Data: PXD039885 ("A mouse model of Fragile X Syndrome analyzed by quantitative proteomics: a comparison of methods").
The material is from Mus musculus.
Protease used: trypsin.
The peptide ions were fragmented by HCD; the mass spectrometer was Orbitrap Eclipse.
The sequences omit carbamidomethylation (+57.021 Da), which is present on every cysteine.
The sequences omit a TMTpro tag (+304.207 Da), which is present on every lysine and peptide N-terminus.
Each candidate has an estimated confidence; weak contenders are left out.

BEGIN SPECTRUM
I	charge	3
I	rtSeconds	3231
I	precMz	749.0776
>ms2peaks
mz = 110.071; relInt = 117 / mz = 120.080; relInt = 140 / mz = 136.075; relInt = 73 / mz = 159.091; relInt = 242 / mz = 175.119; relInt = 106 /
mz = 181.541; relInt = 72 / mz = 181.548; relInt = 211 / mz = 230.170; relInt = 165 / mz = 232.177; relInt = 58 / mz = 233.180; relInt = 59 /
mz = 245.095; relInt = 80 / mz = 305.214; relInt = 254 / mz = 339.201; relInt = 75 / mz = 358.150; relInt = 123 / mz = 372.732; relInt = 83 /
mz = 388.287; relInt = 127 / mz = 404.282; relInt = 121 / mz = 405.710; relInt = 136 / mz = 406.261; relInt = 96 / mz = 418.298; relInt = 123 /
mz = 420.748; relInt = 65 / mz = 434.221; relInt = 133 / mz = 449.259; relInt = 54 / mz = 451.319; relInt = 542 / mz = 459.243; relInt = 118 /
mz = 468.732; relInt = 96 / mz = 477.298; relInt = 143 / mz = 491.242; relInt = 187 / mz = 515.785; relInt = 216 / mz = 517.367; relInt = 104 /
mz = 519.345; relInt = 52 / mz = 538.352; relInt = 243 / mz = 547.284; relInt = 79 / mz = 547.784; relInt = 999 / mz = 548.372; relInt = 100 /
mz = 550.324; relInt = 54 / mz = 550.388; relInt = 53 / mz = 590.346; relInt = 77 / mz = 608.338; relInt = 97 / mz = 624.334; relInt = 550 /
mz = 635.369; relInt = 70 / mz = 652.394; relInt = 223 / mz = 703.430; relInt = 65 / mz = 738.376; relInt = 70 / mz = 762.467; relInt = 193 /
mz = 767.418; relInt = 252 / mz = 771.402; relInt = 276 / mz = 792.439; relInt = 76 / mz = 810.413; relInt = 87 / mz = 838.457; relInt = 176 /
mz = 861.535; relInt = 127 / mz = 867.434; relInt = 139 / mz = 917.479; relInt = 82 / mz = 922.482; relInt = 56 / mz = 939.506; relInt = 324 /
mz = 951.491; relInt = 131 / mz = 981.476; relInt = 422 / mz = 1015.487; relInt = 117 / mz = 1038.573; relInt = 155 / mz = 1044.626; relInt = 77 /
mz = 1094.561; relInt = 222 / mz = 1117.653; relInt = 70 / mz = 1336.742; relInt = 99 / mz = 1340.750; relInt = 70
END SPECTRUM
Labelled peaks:
mz,ion
159.09,immonium W
305.21,whole tag
358.15,int. WGN
406.26,b1
451.32,y1
477.30,b2
538.35,y2
624.33,b3
635.37,y3-NH3
652.39,y3
767.42,y4
810.41,b4
838.46,y5
867.43,b5
917.48,b6-CH4SO
922.48,y6-NH3
939.51,y6
981.48,b6
1038.57,y7
1094.56,b7
Best match: TAM[+15.9949]WGNLLVTADNSK (99%)
Error: +1.8 ppm; Matched intensity: 44%; Bond coverage: 14 of 14; Source protein: Sodium-driven chloride bicarbonate exchanger (Slc4a10, Q5DTL9); Organism: Mus musculus